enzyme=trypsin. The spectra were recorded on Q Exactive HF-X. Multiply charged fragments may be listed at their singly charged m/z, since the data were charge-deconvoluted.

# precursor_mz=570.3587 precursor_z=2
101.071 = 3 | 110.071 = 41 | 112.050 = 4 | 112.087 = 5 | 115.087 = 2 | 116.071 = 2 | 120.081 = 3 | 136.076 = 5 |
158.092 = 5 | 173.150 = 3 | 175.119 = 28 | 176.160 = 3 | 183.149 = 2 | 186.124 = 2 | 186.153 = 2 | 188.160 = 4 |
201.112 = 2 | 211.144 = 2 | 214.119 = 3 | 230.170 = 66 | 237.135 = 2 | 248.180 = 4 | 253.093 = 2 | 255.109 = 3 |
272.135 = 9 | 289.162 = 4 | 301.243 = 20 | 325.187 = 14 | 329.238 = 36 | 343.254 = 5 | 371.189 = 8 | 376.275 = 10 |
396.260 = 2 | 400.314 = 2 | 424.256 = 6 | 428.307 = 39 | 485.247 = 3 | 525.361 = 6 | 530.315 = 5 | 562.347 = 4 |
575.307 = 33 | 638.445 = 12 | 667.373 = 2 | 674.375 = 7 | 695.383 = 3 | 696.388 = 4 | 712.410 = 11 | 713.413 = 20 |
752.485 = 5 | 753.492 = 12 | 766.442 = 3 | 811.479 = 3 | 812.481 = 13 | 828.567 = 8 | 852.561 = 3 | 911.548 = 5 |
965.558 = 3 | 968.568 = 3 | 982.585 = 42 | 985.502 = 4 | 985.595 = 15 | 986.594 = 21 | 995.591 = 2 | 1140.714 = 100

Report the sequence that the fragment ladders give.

The precursor sits at m/z 570.3587 with charge 2+, so the neutral mass is 1138.703 Da.

y ladder, starting at 19.018 for water plus a proton, read from the C-terminus:
y1 175.119: +156.101 = R
y2 289.162: +114.043 = N
y 712.410: +423.248 = a gap of unknown composition
y 811.479: +99.069 = V
Difference between MH+ and the last y ion: 328.23 = V with the terminal +229.16

b ions in order from the N-terminus, measured from a proton (1.007):
b1 329.238: +328.231 = V with the terminal +229.16
b2 428.307: +99.069 = V
b3 525.361: +97.054 = P
b4 638.445: +113.084 = L/I
b5 752.485: +114.040 = N
Remaining mass between the last b ion and MH+ - H2O: 369.21 = a gap of unknown composition

Between the cleavages of b 752.485 and y 289.162, by the precursor mass: 99.07 = V

The matching sequence is (+229.16)-VVPLNVNR, which has a calculated mass of 1138.703 Da. The steps do not tell L from I, so the letters chosen there are not shown by the ladders.

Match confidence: 99%
Peak assignments: 112.087 immonium R-NH3, 158.092 y1-NH3, 175.119 y1, 230.170 cleaved tag, 272.135 y2-NH3, 289.162 y2, 301.243 a1, 325.187 internal PLN, 329.238 b1, 400.314 a2, 424.256 internal VPLN, 428.307 b2, 485.247 y4-NH3, 525.361 b3, 638.445 b4, 695.383 y6-NH3, 712.410 y6, 752.485 b5, 811.479 y7